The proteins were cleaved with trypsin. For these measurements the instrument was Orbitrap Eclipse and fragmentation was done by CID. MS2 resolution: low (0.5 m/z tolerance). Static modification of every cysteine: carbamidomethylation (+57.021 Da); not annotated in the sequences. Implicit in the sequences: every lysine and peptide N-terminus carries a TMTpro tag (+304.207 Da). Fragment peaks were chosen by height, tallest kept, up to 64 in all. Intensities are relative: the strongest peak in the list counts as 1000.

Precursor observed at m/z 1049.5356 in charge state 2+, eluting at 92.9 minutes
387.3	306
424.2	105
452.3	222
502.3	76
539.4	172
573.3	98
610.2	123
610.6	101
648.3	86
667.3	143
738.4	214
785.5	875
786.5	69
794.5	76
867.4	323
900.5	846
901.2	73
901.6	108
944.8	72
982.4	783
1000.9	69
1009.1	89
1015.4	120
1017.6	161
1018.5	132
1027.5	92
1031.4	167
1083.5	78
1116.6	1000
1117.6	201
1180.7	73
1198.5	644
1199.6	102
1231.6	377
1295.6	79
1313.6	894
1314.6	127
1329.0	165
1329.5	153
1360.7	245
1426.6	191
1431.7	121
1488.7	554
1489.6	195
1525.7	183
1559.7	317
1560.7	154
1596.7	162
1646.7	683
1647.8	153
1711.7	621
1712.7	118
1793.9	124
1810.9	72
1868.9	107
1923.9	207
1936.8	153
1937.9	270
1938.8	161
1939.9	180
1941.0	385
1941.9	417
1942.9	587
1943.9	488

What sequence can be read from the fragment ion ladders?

The precursor at m/z 1049.5356 with charge 2+ has a neutral mass of 2097.057 Da.

y series (read from the C-terminus; start 19.018, water plus a proton):
y ion 387.3: +368.3 = a stretch of undetermined residues
y ion 502.3: +115.0 = D
y ion 573.3: +71.0 = A
y ion 785.5: +212.2 = perhaps D + P, or L/I + V (order unknown)
y ion 900.5: +115.0 = D
y ion 1015.4: +114.9 = D
y ion 1116.6: +101.2 = T
y ion 1231.6: +115.0 = D
y ion 1360.7: +129.1 = E
y ion 1431.7: +71.0 = A
y ion 1488.7: +57.0 = G
y ion 1559.7: +71.0 = A
y ion 1646.7: +87.0 = S
Mass difference, last y ion to MH+: 451.4 = F with the terminal +304.21

b ladder (N-terminus first), start = proton (1.007):
b1 452.3: +451.3 = F with the terminal +304.21
b2 539.4: +87.1 = S
b3 610.2: +70.8 = A
b4 667.3: +57.1 = G
b5 738.4: +71.1 = A
b6 867.4: +129.0 = E
b7 982.4: +115.0 = D
b8 1083.5: +101.1 = T
b9 1198.5: +115.0 = D
b10 1313.6: +115.1 = D
b11 1426.6: +113.0 = L/I
b12 1525.7: +99.1 = V
b13 1596.7: +71.0 = A
b14 1711.7: +115.0 = D
b15 1810.9: +99.2 = V
b16 1923.9: +113.0 = L/I
Remainder from the last b ion to MH+ minus water: 156.2 = R

The matching peptide is FSAGAEDTDDLVADVLR; 2097.055 Da is its calculated mass. Caveat: nothing in these steps tells L from I.

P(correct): 0.99
What each peak is:
y3 +VLR	387.3
y4 +D	502.3
y5 +A	573.3
y7 +LV	785.5
y8 +D	900.5
y9 +D	1015.4
y10 +T	1116.6
y11 +D	1231.6
y12 +E	1360.7
y13 +A	1431.7
y14 +G	1488.7
y15 +A	1559.7
y16 +S	1646.7
b1 +F	452.3
b2 +S	539.4
b3 +A	610.2
b4 +G	667.3
b5 +A	738.4
b6 +E	867.4
b7 +D	982.4
b8 +T	1083.5
b9 +D	1198.5
b10 +D	1313.6
b11 +L	1426.6
b12 +V	1525.7
b13 +A	1596.7
b14 +D	1711.7
b15 +V	1810.9
b16 +L	1923.9
b9-18	1180.7
b10-18	1295.6
a1	424.2
y7 13C	786.5
y10 13C	1117.6
b9 13C	1199.6
b10 13C	1314.6
y14 13C	1489.6
y15 13C	1560.7
y16 13C	1647.8
b14 13C	1712.7